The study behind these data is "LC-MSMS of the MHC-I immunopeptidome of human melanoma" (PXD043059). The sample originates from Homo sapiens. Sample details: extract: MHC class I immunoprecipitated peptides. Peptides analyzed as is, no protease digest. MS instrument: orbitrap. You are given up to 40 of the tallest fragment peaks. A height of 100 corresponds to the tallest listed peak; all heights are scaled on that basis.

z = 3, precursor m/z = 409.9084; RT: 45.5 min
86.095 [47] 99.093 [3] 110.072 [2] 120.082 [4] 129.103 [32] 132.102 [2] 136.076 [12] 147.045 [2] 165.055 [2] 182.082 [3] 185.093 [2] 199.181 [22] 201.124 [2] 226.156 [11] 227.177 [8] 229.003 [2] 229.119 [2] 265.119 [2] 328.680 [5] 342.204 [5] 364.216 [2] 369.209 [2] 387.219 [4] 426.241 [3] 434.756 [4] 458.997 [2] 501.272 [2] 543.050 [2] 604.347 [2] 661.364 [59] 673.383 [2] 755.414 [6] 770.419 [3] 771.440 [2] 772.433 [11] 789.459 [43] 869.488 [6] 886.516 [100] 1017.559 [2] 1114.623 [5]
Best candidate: LLDPKGSRQTL - 0.99
Molecular formula: C53H94N16O17
Calculated monoisotopic mass: 1226.6983 Da
Error: +4.1 ppm
Share of listed intensity explained: 77%
Backbone bonds with an ion: 7 of 10
Source protein: Kinesin-like protein KIF13B (KIF13B, Q9NQT8)
Species: Homo sapiens
Precursor neutral mass: 1226.703 Da
Identified fragments:
* 86.10 = imm. L/I
* 132.10 = y1
* 199.18 = a2
* 201.12 = int. LD-CO
* 226.16 = int. PK
* 227.18 = b2
* 229.12 = int. LD
* 342.20 = b3
* 434.76 = y8-H2O^2
* 501.27 = y9^2
* 604.35 = y5
* 661.36 = y6
* 772.43 = y7-NH3
* 789.46 = y7
* 869.49 = y8-NH3
* 886.52 = y8
* 1114.62 = y10